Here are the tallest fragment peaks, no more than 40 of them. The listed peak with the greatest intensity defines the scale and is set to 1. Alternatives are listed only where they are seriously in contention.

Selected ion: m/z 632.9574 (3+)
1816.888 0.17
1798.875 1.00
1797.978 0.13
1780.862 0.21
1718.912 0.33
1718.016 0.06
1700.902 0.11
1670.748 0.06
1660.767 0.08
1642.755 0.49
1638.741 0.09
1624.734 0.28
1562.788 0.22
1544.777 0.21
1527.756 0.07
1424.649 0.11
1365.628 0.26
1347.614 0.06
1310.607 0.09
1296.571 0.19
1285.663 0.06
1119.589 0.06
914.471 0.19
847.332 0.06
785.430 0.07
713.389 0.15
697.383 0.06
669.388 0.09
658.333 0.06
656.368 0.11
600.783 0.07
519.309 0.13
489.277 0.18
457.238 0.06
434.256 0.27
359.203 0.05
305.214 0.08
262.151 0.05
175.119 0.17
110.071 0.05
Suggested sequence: (tmtpro)-EPS(ph)PVRY(ph)DNLSR (confidence 0.99)
Mods: a TMTpro tag on the N-terminus, phosphorylation on S3 and phosphorylation on Y7 | Molecular formula: C69[13C]7H124N20[15N]2O30P2 | Theoretical neutral mass: 1895.8504 Da | Matched intensity: 21% | Cleavages seen: 5 of 11 | Observed mass: 1895.850 Da
Peak identities:
* 175.119 = y_1
* 262.151 = y_2
* 489.277 = y_4
* 847.332 = y_6
* 434.256 = b_1
* 1365.628 = y_11-H3PO4
* 697.383 = b_4-H3PO4
* 1310.607 = b_8-H3PO4
* 1424.649 = b_9-H3PO4
* 305.214 = cleaved tag

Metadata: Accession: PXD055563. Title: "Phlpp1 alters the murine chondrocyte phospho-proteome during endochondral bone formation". Species sampled: Mus musculus. Sample conditions: material: chondrocytes; extract: phosphopeptide enriched (Fe-NTA); fraction: 12. enzyme=trypsin. The instrument was Orbitrap Fusion Lumos.